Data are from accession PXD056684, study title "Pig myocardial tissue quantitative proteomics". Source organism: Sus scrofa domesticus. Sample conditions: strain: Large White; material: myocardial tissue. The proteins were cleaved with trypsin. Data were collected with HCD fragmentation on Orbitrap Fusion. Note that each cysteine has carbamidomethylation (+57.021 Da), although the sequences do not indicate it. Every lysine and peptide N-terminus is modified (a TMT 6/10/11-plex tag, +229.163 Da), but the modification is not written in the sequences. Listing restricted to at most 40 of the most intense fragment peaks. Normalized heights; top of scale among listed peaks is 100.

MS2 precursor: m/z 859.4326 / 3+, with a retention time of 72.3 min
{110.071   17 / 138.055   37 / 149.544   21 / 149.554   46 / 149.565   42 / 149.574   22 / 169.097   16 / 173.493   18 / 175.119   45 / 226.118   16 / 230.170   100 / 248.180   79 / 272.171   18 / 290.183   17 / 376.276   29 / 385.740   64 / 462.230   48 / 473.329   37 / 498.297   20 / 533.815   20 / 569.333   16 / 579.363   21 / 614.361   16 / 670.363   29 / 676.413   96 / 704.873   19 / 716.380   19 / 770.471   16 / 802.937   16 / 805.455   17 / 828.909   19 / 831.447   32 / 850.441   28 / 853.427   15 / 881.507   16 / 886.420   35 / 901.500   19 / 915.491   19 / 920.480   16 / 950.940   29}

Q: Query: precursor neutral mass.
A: 2575.276 Da; that is (m/z − 1.00728) times 3.

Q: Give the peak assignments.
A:
- 175.12: y1 +R
- 272.17: y2 +P
- 579.36: y5 +PPL
- 290.18: y5 2+
- 676.41: y6 +P
- 805.46: y7 +E
- 920.48: y8 +D
- 770.47: b5
- 385.74: b5 2+
- 498.30: b7 2+ +QP
- 533.82: b8 2+ +A
- 569.33: b9 2+ +A
- 670.36: b11 2+ +SD
- 828.91: b14 2+ +SDD
- 886.42: b15 2+ +D
- 950.94: b16 2+ +E
- 881.51: b6-NH3
- 704.87: b12-H2O 2+
- 853.43: p-H2O 3+
- 169.10: PA internal
- 226.12: QP internal
- 230.17: intact tag

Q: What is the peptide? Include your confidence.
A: {"IVRGDQPAASDSDDDEPPPLPR": 0.99}

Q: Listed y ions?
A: y1, y2, y5, y6, y7 and y8.

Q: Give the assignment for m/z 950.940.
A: Peak at m/z 950.940, assigned b16 2+: the first 16 residues (IVRGDQPAASDSDDDE), charge 2+.